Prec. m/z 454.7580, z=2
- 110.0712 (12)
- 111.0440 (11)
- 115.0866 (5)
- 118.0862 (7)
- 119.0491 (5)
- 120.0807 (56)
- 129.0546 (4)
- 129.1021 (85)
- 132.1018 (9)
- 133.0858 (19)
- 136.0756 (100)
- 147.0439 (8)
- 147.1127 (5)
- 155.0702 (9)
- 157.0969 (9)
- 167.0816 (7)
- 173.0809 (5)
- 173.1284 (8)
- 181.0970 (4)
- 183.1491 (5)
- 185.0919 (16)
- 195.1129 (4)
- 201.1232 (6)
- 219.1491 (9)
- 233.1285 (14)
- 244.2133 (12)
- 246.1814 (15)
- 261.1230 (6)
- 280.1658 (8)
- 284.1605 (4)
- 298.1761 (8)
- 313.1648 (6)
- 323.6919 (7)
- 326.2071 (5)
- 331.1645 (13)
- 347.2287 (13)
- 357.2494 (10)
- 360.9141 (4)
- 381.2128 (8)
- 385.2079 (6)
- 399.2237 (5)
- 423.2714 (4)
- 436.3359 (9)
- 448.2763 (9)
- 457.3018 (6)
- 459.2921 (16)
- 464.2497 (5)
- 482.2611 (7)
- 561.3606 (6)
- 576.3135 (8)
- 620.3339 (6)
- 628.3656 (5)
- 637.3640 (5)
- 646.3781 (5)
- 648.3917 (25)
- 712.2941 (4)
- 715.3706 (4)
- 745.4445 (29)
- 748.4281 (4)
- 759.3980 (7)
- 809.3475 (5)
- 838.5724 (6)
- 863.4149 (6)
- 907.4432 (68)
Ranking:
1. YPSLTTKV [firm, 99%]
Elemental formula: C42H69N9O13 | Theoretical neutral mass: 907.5015 Da | Share of listed intensity explained: 31% | Bonds covered: 7 of 7 | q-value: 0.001 | Protein match: 116 kDa U5 small nuclear ribonucleoprotein component (EFTUD2, Q15029) | Protein positions: 614-621 | Protein's organism: Homo sapiens | Observed mass: 907.501 Da | Residues the ladder does not order: none
Assigned peaks:
118.0862 → y1
246.1814 → y2
347.2287 → y3
448.2763 → y4
561.3606 → y5
648.3917 → y6
745.4445 → y7
261.1230 → b2
233.1285 → a2
280.1658 → int PSL-H2O
298.1761 → int PSL
399.2237 → int PSLT
628.3656 → int PSLTTK
136.0756 → imm(Y)

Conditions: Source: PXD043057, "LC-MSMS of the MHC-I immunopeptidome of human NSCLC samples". Source organism: Homo sapiens. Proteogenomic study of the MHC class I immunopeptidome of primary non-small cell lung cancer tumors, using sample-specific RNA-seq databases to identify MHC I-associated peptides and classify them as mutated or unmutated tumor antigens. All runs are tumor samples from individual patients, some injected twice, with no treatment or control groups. The peptides were not produced by a protease digestion step. The instrument used was orbitrap.